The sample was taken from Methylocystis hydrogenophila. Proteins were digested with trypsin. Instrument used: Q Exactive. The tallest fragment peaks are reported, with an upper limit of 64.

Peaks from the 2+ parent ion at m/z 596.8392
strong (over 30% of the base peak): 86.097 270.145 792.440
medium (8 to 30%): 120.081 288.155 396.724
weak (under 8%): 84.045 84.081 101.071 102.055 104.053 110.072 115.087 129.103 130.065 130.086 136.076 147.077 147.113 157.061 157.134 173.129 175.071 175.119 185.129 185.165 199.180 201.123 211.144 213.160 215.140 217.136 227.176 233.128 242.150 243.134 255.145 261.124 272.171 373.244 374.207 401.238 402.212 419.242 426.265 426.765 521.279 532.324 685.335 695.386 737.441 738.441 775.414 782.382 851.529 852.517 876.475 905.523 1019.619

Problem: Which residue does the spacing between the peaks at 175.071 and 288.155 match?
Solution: Delta = 113.084; match: leucine or isoleucine (L/I) (residue mass 113.084).

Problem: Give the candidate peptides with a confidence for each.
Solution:
1. SSLIPYLFPR 99%

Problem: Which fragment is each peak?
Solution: 86.097 immonium L/I, 120.081 immonium F, 136.076 immonium Y, 147.077 a2, 157.061 b2-H2O, 173.129 internal SL-CO, 175.071 b2, 175.119 y1, 199.180 internal LI-CO, 201.123 internal SL, 211.144 internal IP, 227.176 internal LI, 233.128 internal PY-CO, 255.145 y2-NH3, 261.124 internal PY, 270.145 b3-H2O, 272.171 y2, 288.155 b3, 373.244 a4, 374.207 internal IPY, 396.724 y6++, 401.238 b4, 402.212 y3-NH3, 419.242 y3, 521.279 internal PYLF, 532.324 y4, 695.386 y5, 775.414 y6-NH3, 792.440 y6, 905.523 y7

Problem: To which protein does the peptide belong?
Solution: FAD-binding oxidoreductase (EHO51_10080, A0A3G8M513, Methylocystis rosea), residues 53 to 62; it is shared, with other genes numbering 1.